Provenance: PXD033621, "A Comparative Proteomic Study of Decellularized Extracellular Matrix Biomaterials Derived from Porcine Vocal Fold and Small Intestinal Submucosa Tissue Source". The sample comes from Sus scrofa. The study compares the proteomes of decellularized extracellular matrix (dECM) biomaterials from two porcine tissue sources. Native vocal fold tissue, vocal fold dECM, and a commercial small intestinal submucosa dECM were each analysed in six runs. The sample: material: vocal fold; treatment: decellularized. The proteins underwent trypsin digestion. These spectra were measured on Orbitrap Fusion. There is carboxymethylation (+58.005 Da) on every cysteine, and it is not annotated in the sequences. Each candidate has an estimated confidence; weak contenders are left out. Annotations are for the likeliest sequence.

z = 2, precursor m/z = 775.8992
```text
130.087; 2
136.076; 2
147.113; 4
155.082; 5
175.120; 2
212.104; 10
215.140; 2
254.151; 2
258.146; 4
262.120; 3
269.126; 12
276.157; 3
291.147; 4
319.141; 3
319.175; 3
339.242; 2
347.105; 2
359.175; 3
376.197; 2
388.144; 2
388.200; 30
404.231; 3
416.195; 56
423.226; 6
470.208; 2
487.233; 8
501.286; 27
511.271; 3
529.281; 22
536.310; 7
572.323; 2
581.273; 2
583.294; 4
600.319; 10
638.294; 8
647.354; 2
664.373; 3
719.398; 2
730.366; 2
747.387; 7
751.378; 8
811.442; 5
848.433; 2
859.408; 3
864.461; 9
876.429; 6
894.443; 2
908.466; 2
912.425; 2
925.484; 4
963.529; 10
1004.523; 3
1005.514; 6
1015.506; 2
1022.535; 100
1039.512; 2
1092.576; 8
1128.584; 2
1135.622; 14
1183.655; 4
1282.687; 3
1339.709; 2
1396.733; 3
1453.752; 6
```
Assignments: {"1022.535": "y(8)", "416.195": "b(5)", "388.200": "a(5)", "501.286": "a(6)", "529.281": "b(6)", "1135.622": "y(9)", "269.126": "b(4)", "212.104": "b(3)", "600.319": "internal PNFQL", "487.233": "internal PNFQ", "536.310": "y(4)", "747.387": "internal PNFQLF", "1453.752": "y(13)", "1005.514": "y(8)-NH3", "423.226": "y(3)", "811.442": "y(6)", "155.082": "b(2)", "925.484": "y(7)", "258.146": "y(2)-H2O", "147.113": "y(1)", "1282.687": "y(10)", "1396.733": "y(12)", "319.141": "internal GGGF", "664.373": "y(5)", "359.175": "internal PNF", "1004.523": "y(8)-H2O", "511.271": "b(6)-H2O", "262.120": "internal NF", "276.157": "y(2)", "908.466": "y(7)-NH3", "1339.709": "y(11)", "1015.506": "b(10)", "130.087": "y(1)-NH3", "1128.584": "b(11)"}
Putative IDs:
#1 PGGGFIPNFQLFEK, confident, 99%
Modifications: none
Monoisotopic mass: 1549.7929 Da
Error: -5.8 ppm
Intensity explained: 78%
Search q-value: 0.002
Neutral mass: 1549.784 Da
Order taken from the database: none